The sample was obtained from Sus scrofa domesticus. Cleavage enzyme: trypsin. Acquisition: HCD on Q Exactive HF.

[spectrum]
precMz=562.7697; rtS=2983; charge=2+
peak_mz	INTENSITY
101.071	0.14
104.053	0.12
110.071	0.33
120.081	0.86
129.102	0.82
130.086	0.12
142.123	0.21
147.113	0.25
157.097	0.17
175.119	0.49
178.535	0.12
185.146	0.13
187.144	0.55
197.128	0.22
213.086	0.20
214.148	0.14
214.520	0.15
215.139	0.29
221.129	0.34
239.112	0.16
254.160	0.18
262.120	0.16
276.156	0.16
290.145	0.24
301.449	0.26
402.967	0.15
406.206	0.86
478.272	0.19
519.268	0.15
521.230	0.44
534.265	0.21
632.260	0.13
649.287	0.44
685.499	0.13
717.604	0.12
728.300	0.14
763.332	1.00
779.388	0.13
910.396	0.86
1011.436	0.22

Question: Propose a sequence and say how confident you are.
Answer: LTFNQDGSSR (99%)

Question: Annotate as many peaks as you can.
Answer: 101.071: Q immonium, 120.081: F immonium, 175.119: y1, 187.144: a2, 197.128: b2-H2O, 215.139: b2, 262.120: int(FN), 406.206: y4, 521.230: y5, 632.260: y6-NH3, 649.287: y6, 763.332: y7, 910.396: y8, 1011.436: y9

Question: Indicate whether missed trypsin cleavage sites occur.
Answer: None were missed.

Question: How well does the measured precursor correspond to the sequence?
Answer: The calculated value is m/z 562.7702, and the resulting error is -0.8 ppm.

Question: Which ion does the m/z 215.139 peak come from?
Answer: Peak m/z 215.139 -> b2: the first 2 residues (LT), charge 1+.

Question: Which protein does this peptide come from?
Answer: Tankyrase 1-binding protein C-terminal domain-containing protein (A0A8D1FDF7), residues 187 to 196; the same sequence is also encoded elsewhere (other genes: 17).